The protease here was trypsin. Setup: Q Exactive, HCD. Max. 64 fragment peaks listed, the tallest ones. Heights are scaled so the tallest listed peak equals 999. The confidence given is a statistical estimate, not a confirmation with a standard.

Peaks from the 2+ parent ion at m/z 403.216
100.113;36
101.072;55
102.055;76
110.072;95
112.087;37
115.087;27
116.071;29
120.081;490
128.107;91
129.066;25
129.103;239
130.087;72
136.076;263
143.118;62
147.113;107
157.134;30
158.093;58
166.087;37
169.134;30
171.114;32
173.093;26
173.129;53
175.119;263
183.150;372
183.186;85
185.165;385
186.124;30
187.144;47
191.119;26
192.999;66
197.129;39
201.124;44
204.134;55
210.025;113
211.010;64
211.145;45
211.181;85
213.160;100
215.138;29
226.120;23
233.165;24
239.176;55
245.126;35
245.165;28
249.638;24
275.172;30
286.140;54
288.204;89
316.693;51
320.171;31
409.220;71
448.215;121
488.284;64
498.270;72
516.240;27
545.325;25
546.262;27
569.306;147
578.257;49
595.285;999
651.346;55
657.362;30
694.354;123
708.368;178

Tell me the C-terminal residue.
Arginine, R.

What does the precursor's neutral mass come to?
Neutral mass: 804.417 Da; formula: (m/z − 1.00728) × 2.

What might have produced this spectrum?
PIGEFSR, highly likely

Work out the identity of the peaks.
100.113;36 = ?
101.072;55 = ?
102.055;76 = imm. E
110.072;95 = ?
112.087;37 = imm. R-NH3
115.087;27 = ?
116.071;29 = ?
120.081;490 = imm. F
128.107;91 = ?
129.066;25 = ?
129.103;239 = ?
130.087;72 = ?
136.076;263 = ?
143.118;62 = internal IG-CO
147.113;107 = ?
157.134;30 = ?
158.093;58 = y1-NH3
166.087;37 = ?
169.134;30 = ?
171.114;32 = internal IG
173.093;26 = ?
173.129;53 = ?
175.119;263 = y1
183.150;372 = a2
183.186;85 = ?
185.165;385 = ?
186.124;30 = ?
187.144;47 = ?
191.119;26 = ?
192.999;66 = ?
197.129;39 = ?
201.124;44 = ?
204.134;55 = ?
210.025;113 = ?
211.010;64 = ?
211.145;45 = b2
211.181;85 = ?
213.160;100 = ?
215.138;29 = ?
226.120;23 = ?
233.165;24 = ?
239.176;55 = ?
245.126;35 = y2-NH3
245.165;28 = ?
249.638;24 = ?
275.172;30 = ?
286.140;54 = ?
288.204;89 = ?
316.693;51 = ?
320.171;31 = ?
409.220;71 = y3
448.215;121 = ?
488.284;64 = ?
498.270;72 = ?
516.240;27 = ?
545.325;25 = ?
546.262;27 = ?
569.306;147 = ?
578.257;49 = y5-NH3
595.285;999 = y5
651.346;55 = ?
657.362;30 = ?
694.354;123 = ?
708.368;178 = y6

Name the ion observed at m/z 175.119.
The ion y1 gives the peak at m/z 175.119; it corresponds to the last residue (R), charge 1+.

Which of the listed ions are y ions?
y1, y3, y5 and y6.

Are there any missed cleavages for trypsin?
No missed sites.

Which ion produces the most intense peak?
Ion: y5. m/z: 595.285. Corresponds to the last 5 residues (GEFSR), charge 1+.